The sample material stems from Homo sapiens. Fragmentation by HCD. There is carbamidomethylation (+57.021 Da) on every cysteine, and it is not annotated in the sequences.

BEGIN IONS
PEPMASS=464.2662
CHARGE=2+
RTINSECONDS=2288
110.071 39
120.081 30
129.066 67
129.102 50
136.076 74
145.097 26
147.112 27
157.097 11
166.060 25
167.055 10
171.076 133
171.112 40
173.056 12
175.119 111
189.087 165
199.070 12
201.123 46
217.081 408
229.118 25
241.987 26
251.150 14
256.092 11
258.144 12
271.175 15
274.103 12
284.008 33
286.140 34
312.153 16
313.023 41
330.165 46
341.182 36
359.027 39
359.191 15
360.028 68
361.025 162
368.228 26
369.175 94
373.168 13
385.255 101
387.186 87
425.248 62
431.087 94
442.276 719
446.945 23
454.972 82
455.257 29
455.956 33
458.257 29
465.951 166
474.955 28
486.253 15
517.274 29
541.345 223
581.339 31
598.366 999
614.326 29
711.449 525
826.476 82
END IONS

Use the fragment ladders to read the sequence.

Precursor m/z = 464.2662, charge = 2+, neutral mass = 926.518 Da.

y ions in order from the C-terminus, measured from water plus a proton (19.018):
y1 175.119: +156.101 = R
y3 385.255: +210.136 = tentatively L/I + P, order unknown
y4 442.276: +57.021 = G
y5 541.345: +99.069 = V
y6 598.366: +57.021 = G
y7 711.449: +113.083 = L/I
y8 826.476: +115.027 = D
End of the y ladder to MH+: 101.05 = T

From the N-terminus, the b series, with one proton (1.007) as its origin:
b2 217.081: +216.074 = tentatively D + T, or E + S, order unknown
b3 330.165: +113.084 = L/I
b4 387.186: +57.021 = G
b5 486.253: +99.067 = V

Combined: TDLGVG<210.136>R. These steps give only the mass of each gap. L is written for L/I.

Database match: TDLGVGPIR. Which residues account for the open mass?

Gap 210.136 -> PI (210.137)
The peptide's calculated mass is 926.519 Da.

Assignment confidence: 0.99
Interpreted peaks: 129.102 -> int(GV-28), 157.097 -> int(GV), 171.112 -> int(LG), 175.119 -> y1, 189.087 -> a2, 199.070 -> b2-18, 201.123 -> int(DL-28), 217.081 -> b2, 229.118 -> int(DL), 271.175 -> y5^2+, 286.140 -> int(DLG), 312.153 -> b3-18, 330.165 -> b3, 359.191 -> a4, 368.228 -> y3-17, 369.175 -> b4-18, 385.255 -> y3, 387.186 -> b4, 425.248 -> y4-17, 442.276 -> y4, 455.257 -> precursor-18^2+, 458.257 -> a5, 486.253 -> b5, 541.345 -> y5, 581.339 -> y6-17, 598.366 -> y6, 711.449 -> y7, 826.476 -> y8